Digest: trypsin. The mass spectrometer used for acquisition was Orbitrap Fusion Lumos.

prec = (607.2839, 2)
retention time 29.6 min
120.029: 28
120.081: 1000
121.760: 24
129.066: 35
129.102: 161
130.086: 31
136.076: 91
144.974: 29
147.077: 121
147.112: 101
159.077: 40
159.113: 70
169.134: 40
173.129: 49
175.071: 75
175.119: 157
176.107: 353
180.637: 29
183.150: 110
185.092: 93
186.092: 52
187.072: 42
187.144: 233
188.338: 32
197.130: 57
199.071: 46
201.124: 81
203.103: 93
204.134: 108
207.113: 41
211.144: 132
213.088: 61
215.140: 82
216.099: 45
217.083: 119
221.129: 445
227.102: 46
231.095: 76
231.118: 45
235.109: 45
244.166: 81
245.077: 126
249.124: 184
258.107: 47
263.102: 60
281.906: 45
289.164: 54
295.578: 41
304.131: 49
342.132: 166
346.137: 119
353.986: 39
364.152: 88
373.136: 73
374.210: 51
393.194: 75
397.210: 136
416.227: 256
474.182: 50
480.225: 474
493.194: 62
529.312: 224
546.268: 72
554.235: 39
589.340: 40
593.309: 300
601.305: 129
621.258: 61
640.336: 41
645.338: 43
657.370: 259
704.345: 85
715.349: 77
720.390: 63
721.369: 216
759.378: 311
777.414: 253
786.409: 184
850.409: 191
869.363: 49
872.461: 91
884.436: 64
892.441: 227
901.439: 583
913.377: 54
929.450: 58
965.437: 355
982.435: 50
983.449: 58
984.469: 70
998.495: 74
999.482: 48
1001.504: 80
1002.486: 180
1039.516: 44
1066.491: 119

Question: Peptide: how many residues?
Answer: Number of residues: 10.

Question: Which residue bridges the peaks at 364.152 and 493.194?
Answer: For a gap of 129.042, the match is glutamate (E), with residue mass 129.043.

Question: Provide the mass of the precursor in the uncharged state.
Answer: Computed: 1212.553 Da. Method: (m/z − 1.00728) × 2.

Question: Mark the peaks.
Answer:
y_1+ +R: 175.12
y_3+ +AM[Oxidation]: 393.19
y_4+ +S: 480.23
y_5+ +I: 593.31
y_6+ +Q: 721.37
y_7+ +E: 850.41
y_8+ +D: 965.44
y_9+ +T: 1066.49
b_2+ +FT: 249.12
b_3+ +D: 364.15
b_4+ +E: 493.19
b_5+ +Q: 621.26
y_4-CH4SO+: 416.23
y_5-CH4SO+: 529.31
y_6-CH4SO+: 657.37
y_6-NH3+: 704.35
y_7-CH4SO+: 786.41
y_8-CH4SO+: 901.44
y_9-CH4SO+: 1002.49
b_3-H2O+: 346.14
a_2+: 221.13
int(DEQ): 373.14
int(TDEQ): 474.18
immonium F: 120.08

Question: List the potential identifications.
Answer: FTDEQISAM[Oxidation]R (99%)